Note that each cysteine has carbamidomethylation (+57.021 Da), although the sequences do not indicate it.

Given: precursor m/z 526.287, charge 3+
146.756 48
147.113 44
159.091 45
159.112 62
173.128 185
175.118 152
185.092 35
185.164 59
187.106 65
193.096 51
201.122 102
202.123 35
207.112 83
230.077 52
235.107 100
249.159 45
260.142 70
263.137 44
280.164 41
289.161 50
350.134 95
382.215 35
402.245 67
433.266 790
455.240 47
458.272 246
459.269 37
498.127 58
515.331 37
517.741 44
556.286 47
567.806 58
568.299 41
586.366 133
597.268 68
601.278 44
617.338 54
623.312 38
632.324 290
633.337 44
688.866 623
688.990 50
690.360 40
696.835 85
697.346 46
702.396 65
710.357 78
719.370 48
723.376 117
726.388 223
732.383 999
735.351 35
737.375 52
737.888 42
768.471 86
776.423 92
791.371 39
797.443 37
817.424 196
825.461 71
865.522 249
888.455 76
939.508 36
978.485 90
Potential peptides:
#1 LSIERPTYTNLNR: 99%
Chemical formula: C68H113N21O22
Monoisotopic mass: 1575.8369 Da
Explained intensity: 39%
Bonds covered: 9 of 12
Protein match: Tubulin alpha-2 chain (TUBA2, B9DGT7)
Location: 217-229
Protein's organism: Arabidopsis thaliana
Precursor neutral mass: 1575.839 Da
Specificity: one end was not made by the enzyme
Order taken from the database: R5-T7, T9-N10
Annotation:
146.756 48 ?
147.113 44 ?
159.091 45 ?
159.112 62 ?
173.128 185 a2+
175.118 152 y1+
185.092 35 ?
185.164 59 ?
187.106 65 ?
193.096 51 ?
201.122 102 b2+
202.123 35 ?
207.112 83 ?
230.077 52 ?
235.107 100 ?
249.159 45 ?
260.142 70 ?
263.137 44 ?
280.164 41 ?
289.161 50 y2+
350.134 95 ?
382.215 35 ?
402.245 67 y3+
433.266 790 ?
455.240 47 ?
458.272 246 ?
459.269 37 ?
498.127 58 ?
515.331 37 ?
517.741 44 ?
556.286 47 ?
567.806 58 y9++
568.299 41 ?
586.366 133 ?
597.268 68 ?
601.278 44 ?
617.338 54 y5+
623.312 38 y10-H2O++
632.324 290 y10++
633.337 44 ?
688.866 623 y11++
688.990 50 ?
690.360 40 ?
696.835 85 ?
697.346 46 ?
702.396 65 ?
710.357 78 ?
719.370 48 ?
723.376 117 y12-H2O++
726.388 223 ?
732.383 999 y12++
735.351 35 ?
737.375 52 ?
737.888 42 ?
768.471 86 ?
776.423 92 ?
791.371 39 ?
797.443 37 b7+
817.424 196 ?
825.461 71 ?
865.522 249 ?
888.455 76 ?
939.508 36 ?
978.485 90 ?

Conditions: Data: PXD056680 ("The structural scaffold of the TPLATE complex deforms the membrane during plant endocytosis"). Sample origin: Arabidopsis thaliana. Purified TPLATE complex crosslinked with DSSO in solution, reduced, alkylated, Trypsin/LysC digested; nanoLC on 50 cm μPAC C18 column, Orbitrap Fusion Lumos data-dependent acquisition with stepped HCD. Cleavage enzyme: trypsin.